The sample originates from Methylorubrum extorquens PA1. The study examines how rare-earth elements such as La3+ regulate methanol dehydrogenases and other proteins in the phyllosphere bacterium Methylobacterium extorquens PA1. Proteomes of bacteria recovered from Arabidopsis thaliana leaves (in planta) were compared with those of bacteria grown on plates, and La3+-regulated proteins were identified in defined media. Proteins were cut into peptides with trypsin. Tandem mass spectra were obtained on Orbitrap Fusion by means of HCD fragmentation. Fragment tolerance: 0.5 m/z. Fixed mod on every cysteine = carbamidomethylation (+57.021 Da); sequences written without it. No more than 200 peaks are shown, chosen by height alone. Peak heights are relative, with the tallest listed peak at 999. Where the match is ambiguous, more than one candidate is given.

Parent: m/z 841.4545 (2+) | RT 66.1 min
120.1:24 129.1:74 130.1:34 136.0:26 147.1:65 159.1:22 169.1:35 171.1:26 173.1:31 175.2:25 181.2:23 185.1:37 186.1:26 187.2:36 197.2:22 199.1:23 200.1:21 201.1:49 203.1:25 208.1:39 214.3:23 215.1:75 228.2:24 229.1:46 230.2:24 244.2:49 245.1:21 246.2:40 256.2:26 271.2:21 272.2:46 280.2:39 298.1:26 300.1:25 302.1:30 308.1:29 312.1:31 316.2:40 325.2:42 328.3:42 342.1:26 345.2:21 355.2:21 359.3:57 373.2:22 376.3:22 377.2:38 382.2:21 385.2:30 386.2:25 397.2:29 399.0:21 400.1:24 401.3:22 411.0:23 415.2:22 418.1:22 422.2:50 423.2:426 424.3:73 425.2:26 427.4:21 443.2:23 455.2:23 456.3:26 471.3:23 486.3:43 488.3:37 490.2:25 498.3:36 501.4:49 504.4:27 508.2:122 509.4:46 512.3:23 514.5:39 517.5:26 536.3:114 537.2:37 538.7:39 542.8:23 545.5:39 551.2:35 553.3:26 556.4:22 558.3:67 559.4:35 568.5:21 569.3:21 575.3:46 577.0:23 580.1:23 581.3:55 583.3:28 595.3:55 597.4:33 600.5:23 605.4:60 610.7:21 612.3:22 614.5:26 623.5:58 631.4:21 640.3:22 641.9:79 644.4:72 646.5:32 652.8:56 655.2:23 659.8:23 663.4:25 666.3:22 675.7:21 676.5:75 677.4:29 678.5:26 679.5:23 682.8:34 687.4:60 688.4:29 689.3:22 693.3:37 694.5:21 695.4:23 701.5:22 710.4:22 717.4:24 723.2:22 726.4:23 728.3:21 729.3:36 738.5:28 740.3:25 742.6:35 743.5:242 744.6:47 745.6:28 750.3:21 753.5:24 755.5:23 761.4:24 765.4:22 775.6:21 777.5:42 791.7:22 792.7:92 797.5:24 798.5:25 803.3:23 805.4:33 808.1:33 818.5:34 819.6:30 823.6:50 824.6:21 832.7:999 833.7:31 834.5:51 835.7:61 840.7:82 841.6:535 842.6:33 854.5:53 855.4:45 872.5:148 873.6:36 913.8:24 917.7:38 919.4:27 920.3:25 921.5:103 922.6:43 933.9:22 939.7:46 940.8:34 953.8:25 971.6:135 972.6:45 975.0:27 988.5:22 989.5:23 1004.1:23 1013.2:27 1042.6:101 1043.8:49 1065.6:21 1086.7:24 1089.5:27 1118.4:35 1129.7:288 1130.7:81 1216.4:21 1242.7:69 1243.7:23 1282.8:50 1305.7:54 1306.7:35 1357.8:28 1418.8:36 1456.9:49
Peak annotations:
y1: 147.1
b2-H2O: 208.1
y2: 246.2
b3: 325.2
y3: 359.3
b4-H2O: 422.2
b4-NH3: 423.2
b4-NH3 isotope: 424.3
y4: 488.3
b5-NH3: 536.3
b5-NH3 isotope: 537.2
b5: 553.3
y5: 575.3
a6: 612.3
b6: 640.3
y7: 743.5
y7 isotope: 744.6
parent-H2O++: 832.7
y8-H2O: 854.5
y8: 872.5
y8 isotope: 873.6
b9-H2O: 921.5
y9: 971.6
y9 isotope: 972.6
y10: 1042.6
b11-H2O: 1089.5
y11: 1129.7
y11 isotope: 1130.7
y12: 1242.7
y12 isotope: 1243.7
b13-H2O: 1305.7
y13: 1357.8
Peptide call: QPVDISAVEPASEIVK
Certainty: 99%
Modified residues: none; Monoisotopic mass: 1680.8934 Da; Bonds covered: 12 of 15; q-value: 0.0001; From protein: Glutamate synthase [NADPH] large chain (BK022_15095, A0A1S1P404); Residues: 900-915; Organism: Methylorubrum extorquens; Observed mass: 1680.894 Da; Order not fixed by the main ion series: Q1-V3, P10-A11